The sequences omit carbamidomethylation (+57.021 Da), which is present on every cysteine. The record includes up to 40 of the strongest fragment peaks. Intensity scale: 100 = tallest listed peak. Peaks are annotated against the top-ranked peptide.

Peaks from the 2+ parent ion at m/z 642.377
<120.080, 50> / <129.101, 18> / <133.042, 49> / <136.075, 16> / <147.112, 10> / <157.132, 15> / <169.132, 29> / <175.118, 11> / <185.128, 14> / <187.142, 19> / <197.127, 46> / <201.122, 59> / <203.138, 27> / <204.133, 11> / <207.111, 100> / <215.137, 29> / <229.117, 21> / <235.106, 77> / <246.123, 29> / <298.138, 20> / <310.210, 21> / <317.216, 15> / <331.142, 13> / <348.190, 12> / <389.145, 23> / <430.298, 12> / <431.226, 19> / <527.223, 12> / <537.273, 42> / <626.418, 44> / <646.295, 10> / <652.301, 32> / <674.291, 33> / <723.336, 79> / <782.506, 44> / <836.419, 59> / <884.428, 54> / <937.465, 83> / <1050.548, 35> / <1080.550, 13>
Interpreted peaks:
| m/z | ion |
|---|---|
| 129.101 | y1-H2O |
| 133.042 | Imm-C(cam) |
| 147.112 | y1 |
| 201.122 | a2 |
| 204.133 | y2 |
| 229.117 | b2 |
| 310.210 | int(PVI) |
| 317.216 | y3 |
| 331.142 | int(CIG) |
| 389.145 | b3 |
| 430.298 | y4 |
| 626.418 | y6 |
| 782.506 | y8 |
| 836.419 | b8-H2O |
First choice: DLCIGVPVILGK (tentative); alternatively DICIGVPVILGK (tentative)

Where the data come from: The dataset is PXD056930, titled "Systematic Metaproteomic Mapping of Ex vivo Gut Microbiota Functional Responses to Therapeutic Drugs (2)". Protease used: trypsin. The instrument in this experiment was Orbitrap Exploris 480; ions were fragmented by HCD.